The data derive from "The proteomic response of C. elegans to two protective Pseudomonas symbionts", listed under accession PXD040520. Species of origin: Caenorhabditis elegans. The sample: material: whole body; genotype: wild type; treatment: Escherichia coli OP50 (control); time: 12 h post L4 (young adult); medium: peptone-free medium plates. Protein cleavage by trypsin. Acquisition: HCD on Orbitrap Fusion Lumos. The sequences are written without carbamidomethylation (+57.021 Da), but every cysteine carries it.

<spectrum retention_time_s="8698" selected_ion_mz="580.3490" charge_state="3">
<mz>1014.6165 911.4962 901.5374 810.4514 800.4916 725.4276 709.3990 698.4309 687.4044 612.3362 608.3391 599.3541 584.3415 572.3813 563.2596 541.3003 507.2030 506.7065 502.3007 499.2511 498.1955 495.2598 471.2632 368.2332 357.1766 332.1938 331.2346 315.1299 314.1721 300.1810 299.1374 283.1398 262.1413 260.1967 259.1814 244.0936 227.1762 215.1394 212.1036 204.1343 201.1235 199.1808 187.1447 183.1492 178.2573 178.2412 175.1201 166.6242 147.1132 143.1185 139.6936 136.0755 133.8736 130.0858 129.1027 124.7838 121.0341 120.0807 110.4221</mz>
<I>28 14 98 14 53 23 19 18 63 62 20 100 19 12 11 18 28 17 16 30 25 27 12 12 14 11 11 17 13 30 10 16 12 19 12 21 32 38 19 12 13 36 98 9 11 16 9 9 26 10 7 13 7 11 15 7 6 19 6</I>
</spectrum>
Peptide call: ILAAGGEIITLDQLALK
Certainty: 0.99
Chemical formula: C79H139N19O24
Error: +0.7 ppm
Intensity explained: 41%
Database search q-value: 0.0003
Protein match: Large ribosomal subunit protein eL18 (rpl-18, O45946)
Organism: Caenorhabditis elegans
Residues whose order the peaks leave open: A3-E7, Q13-L14
Fragment assignments: 901.5374 = y8, 687.4044 = y6, 612.3362 = b7, 800.4916 = y7, 199.1808 = a2, 227.1762 = b2, 1014.6165 = y9, 147.1132 = y1, 725.4276 = b8, 244.0936 = GGE internal, 584.3415 = a7, 260.1967 = y2, 315.1299 = AGGE internal, 129.1027 = y1-H2O, 357.1766 = LDQ internal, 572.3813 = y5, 331.2346 = y3, 130.0858 = y1-NH3